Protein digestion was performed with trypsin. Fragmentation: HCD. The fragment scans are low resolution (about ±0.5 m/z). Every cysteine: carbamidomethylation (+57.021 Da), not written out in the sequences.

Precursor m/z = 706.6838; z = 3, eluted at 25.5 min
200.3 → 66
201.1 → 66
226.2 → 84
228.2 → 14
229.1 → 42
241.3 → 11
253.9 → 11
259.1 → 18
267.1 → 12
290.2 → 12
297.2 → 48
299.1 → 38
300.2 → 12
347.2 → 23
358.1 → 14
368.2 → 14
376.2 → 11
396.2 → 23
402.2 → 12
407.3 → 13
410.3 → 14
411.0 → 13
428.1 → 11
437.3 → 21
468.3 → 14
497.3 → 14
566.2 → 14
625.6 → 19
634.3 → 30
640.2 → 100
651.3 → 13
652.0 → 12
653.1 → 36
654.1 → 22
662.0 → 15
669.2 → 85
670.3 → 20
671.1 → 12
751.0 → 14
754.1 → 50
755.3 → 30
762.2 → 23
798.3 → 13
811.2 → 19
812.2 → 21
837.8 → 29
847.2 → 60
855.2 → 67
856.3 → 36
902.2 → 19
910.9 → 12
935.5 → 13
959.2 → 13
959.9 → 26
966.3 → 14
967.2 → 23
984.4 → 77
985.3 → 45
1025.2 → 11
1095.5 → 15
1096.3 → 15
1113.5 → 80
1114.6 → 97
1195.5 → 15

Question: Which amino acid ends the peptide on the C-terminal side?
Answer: K = lysine.

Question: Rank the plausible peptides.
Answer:
1. AEPQAVEETVEHEPPKAEK | 99%

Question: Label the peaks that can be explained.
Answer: 201.1 -> b2+ | 259.1 -> y2-NH3+ | 347.2 -> y3+ | 468.3 -> y8++ | 497.3 -> b5+ | 640.2 -> y17+++ | 669.2 -> y6+ | 670.3 -> y6+ 13C | 762.2 -> y13++ | 798.3 -> y7+ | 847.2 -> y15++ | 910.9 -> y16++ | 935.5 -> y8+ | 959.9 -> y17++

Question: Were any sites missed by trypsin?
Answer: missed=1; after K16.

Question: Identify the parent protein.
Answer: Spore coat protein O (cotO, O31622), residues 100 to 118.

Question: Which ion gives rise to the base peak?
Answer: The ion at m/z 640.2 is y17+++, corresponding to the last 17 residues (PQAVEETVEHEPPKAEK), charge 3+.

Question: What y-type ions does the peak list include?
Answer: y3, y6, y7, y8, y13, y15, y16 and y17.